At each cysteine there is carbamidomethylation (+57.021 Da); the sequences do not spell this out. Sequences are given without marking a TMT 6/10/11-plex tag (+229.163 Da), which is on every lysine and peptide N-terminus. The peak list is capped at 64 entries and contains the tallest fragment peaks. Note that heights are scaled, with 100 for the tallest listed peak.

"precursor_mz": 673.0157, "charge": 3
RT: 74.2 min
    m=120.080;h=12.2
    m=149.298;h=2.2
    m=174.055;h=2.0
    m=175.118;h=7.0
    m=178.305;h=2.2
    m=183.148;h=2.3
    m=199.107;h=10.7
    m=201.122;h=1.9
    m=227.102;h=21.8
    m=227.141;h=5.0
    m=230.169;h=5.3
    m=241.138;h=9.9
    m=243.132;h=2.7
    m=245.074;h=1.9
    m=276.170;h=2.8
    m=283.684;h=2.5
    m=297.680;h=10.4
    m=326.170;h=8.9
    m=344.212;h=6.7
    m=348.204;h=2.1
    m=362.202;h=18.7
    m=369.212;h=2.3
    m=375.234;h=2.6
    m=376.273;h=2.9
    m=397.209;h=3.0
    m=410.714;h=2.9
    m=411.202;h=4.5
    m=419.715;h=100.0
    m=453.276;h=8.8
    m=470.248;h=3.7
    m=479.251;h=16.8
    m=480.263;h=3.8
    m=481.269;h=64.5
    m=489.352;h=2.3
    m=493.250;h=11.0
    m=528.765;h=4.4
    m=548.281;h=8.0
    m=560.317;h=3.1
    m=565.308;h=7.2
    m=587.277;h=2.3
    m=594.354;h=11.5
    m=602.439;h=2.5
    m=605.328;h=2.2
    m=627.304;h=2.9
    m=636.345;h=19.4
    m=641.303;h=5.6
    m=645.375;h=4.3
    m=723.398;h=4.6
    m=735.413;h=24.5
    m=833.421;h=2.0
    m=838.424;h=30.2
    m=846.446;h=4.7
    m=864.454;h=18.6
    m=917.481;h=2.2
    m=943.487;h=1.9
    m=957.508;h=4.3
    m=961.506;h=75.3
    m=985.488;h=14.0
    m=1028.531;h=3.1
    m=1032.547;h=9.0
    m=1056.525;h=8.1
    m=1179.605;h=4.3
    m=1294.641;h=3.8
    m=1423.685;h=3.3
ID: NHIEDFAPEVAW(kyn)VTR 0.90
Molecular formula: C88[13C]4H138N23[15N]O27
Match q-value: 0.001
Source protein: Bifunctional glutamate/proline--tRNA ligase (Eprs1, Q8CGC7)
Stretches of unproven order: V13-T14
Peak annotations:
ion	m/z
y1	175.118
y3	375.234
y4	565.308
y5	636.345
y6	735.413
y7	864.454
y8	961.506
y9	1032.547
y10	1179.605
y11	1294.641
y12	1423.685
b1	344.212
b2	481.269
b2++	241.138
b3	594.354
b3++	297.680
b4	723.398
b4++	362.202
b5	838.424
b5++	419.715
b6	985.488
b6++	493.250
b7	1056.525
b7++	528.765
y4-NH3	548.281
y7-H2O	846.446
b5-H2O++	410.714
b5-NH3++	411.202
a2	453.276
a7	1028.531
internal PE-CO	199.107
internal VT	201.122
internal PE	227.102
internal IE	243.132
internal ED	245.074
internal PEV	326.170
internal APEV	397.209
internal PEVAW(kyn)	587.277
immonium F	120.080
whole tag	230.169

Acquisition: The study's record names Homo sapiens and Mus musculus. Recorded for this sample: method: TMT isobaric labelling, high pH reversed-phase fractionation, nanoLC-MS/MS DDA; fraction: fraction 11. The enzyme used for digestion was trypsin. Note that fragmentation was by HCD.